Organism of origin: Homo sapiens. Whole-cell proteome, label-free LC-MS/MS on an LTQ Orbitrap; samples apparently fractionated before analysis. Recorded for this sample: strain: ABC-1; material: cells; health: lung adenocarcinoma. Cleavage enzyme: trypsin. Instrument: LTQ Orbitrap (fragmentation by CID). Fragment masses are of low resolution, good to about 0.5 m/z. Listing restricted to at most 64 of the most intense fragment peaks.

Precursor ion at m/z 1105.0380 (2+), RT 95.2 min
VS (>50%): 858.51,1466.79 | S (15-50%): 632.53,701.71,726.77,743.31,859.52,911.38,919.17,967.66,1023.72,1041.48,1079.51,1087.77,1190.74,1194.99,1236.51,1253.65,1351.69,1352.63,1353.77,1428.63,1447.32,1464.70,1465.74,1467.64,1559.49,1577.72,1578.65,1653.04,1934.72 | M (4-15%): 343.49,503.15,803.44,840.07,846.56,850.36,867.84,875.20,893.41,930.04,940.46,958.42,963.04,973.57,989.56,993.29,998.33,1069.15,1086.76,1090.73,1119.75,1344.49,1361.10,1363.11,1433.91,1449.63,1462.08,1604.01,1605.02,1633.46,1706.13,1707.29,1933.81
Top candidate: TIEDFHNTFMDLIEQVEK
Conf.: near certain, 99%
Other candidates: n/a
Mods: none
Elemental formula: C98H149N23O33S
Calculated mass: 2208.0409 Da
Mass error: +9.3 ppm
Explained intensity: 45%
Species: Homo sapiens
Measured neutral mass: 2208.061 Da
Residues the ladder does not order: T1-I2, E3-F5, N7-T8, F9-M10, Q15-V16, E17-K18
Assigned peaks: y4 503.15; y5 632.53; y7 858.51; y8 973.57; y12 1466.79; y13 1604.01; y16^2 998.33; b6 743.31; b8 958.42; b10 1236.51; b11 1351.69; b12 1464.70; b13 1577.72; b16 1933.81; b16^2 967.66; y12-NH3 1449.63; b8-H2O 940.46; y7 13C 859.52; b12 13C 1465.74; y12 13C 1467.64; b13 13C 1578.65; y13 13C 1605.02